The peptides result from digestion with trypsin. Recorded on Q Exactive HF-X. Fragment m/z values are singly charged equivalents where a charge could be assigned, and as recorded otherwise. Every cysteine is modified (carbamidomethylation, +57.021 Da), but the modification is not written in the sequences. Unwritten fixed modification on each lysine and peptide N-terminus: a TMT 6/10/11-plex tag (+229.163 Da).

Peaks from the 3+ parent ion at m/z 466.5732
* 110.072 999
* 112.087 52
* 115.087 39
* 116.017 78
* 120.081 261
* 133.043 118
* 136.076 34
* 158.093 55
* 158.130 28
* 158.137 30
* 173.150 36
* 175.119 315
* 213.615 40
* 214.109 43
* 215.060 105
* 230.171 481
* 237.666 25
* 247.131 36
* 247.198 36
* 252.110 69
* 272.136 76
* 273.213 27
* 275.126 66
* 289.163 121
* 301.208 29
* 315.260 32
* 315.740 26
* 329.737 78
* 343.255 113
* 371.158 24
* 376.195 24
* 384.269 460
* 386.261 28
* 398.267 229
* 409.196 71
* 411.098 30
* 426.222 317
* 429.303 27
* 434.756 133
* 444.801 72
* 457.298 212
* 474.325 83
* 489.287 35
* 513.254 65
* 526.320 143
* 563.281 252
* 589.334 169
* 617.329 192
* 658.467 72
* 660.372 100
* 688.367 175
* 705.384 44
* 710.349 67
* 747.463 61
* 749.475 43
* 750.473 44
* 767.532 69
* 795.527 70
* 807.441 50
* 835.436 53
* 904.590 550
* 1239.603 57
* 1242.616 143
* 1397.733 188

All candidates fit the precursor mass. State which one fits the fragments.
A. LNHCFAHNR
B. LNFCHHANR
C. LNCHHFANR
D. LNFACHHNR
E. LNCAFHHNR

Candidate E, LNCAFHHNR. In terms of matched b and y ions, the counts are 6 for A, 4 for B, 5 for C, 8 for D and 11 for E.

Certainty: confident
Fragment ions:
| m/z | ion |
|---|---|
| 110.07 | imm(H) |
| 112.09 | imm(R-NH3) |
| 120.08 | imm(F) |
| 133.04 | imm(C(cam)) |
| 158.09 | y1-NH3 |
| 175.12 | y1 |
| 213.62 | y3++ |
| 230.17 | cleaved tag |
| 247.13 | HH-CO internal |
| 252.11 | HN internal |
| 272.14 | y2-NH3 |
| 275.13 | HH internal |
| 289.16 | y2 |
| 315.26 | a1 |
| 343.26 | b1 |
| 409.20 | y3-NH3 |
| 426.22 | y3 |
| 429.30 | a2 |
| 457.30 | b2 |
| 563.28 | y4 |
| 589.33 | a3 |
| 617.33 | b3 |
| 660.37 | a4 |
| 688.37 | b4 |
| 710.35 | y5 |
| 807.44 | a5 |
| 835.44 | b5 |